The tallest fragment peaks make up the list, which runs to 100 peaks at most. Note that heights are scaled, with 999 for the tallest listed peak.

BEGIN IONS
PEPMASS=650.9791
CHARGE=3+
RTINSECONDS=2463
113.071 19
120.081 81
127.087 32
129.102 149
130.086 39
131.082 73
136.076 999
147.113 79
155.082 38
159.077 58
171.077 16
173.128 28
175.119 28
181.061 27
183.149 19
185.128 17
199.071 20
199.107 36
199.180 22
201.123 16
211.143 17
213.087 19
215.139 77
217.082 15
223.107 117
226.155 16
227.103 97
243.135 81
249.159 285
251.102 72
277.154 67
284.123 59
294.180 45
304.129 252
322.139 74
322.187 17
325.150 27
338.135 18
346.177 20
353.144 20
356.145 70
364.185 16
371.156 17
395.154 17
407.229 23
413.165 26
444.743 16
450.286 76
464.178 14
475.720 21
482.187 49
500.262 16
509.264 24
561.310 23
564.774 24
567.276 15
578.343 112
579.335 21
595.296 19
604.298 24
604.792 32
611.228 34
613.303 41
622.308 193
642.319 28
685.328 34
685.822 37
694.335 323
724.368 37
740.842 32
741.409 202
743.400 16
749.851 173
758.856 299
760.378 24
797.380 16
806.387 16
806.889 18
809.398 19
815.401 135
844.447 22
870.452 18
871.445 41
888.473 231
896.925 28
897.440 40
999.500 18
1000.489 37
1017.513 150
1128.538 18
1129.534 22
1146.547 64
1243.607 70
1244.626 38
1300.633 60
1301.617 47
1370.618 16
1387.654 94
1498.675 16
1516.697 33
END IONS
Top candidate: ASYIESGPEEFYQRFK - firm
Modified residues: none
Molecular formula: C90H127N21O28
Mass error: -0.2 ppm
Stretches of unproven order: A1-S2
Interpreted peaks:
mz,ion
136.08,Imm-Y
694.34,y11^2
758.86,y12^2
304.13,b3-18
888.47,y6
741.41,y5
622.31,y9^2
749.85,y12-18^2
1017.51,y7
129.10,y1-18
815.40,y13^2
223.11,internal-SY-28
578.34,y4
227.10,internal-PE
1387.65,y11
120.08,Imm-F
243.14,internal-IE
147.11,y1
215.14,internal-IE-28
450.29,y3
322.14,b3
131.08,a2
251.10,internal-SY
1243.61,y9
356.15,internal-PEE
277.15,y2-17
1146.55,y8
1300.63,y10
284.12,internal-GPE
159.08,b2
294.18,y2
613.30,y9-18^2
871.45,y6-17
130.09,y1-17
155.08,internal-GP
724.37,y5-17
685.82,y11-17^2
1000.49,y7-17
199.11,internal-PE-28
685.33,y11-18^2
1516.70,y12
127.09,internal-GP-28
896.93,y14^2
413.17,internal-GPEE
509.26,y7^2
564.77,y8-18^2
561.31,y4-17
1129.53,y8-17
199.07,internal-ES-18
346.18,internal-SYI-18
595.30,internal-FYQR
999.50,y7-18
1128.54,y8-18
338.14,internal-PEE-18
806.89,y13-17^2
371.16,internal-ESGP
444.74,y6^2
806.39,y13-18^2
500.26,y7-18^2
1498.68,y12-18
364.19,internal-SYI
1370.62,y11-17
217.08,internal-ES

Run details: Sample details: run type: standard. The experiment used HCD for fragmentation. Source: synthetic peptides.